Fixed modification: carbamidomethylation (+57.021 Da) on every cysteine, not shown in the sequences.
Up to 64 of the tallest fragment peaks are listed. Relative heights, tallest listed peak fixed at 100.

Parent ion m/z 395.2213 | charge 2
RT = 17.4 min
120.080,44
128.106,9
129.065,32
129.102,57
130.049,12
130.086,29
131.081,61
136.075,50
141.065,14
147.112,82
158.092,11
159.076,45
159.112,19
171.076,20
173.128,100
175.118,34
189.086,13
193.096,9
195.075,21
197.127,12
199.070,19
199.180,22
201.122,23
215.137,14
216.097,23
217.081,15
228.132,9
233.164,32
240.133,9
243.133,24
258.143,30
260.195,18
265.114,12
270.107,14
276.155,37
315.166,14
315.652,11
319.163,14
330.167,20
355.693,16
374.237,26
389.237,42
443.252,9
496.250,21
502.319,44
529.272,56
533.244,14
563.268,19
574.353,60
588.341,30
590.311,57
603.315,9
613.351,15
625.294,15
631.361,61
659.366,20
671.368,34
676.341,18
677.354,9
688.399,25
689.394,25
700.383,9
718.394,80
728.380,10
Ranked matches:
1. ASELLEK, 0.50
2. ASEIIEK, 0.50
Mass alone cannot separate the I and L versions.
Neutral mass: 788.428 Da
Annotation, assuming the first: 147.11 = y1, 718.39 = y6, 131.08 = a2, 631.36 = y5, 129.10 = y1-H2O, 159.08 = b2, 502.32 = y4, 389.24 = y3, 276.16 = y2, 258.14 = y2-H2O, 130.09 = y1-NH3, 330.17 = SEL internal, 613.35 = y5-H2O, 270.11 = b3-H2O, 141.07 = b2-H2O, 700.38 = y6-H2O

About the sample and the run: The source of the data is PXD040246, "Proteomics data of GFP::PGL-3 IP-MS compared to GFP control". Material from Caenorhabditis elegans was analysed. The sample: material: embryos; treatment: heat stress (26 °C); extract: GFP-Trap immunoprecipitation. Enzymatic digestion was performed using trypsin. Instrument used: Orbitrap Exploris 480. Fragmentation used: HCD.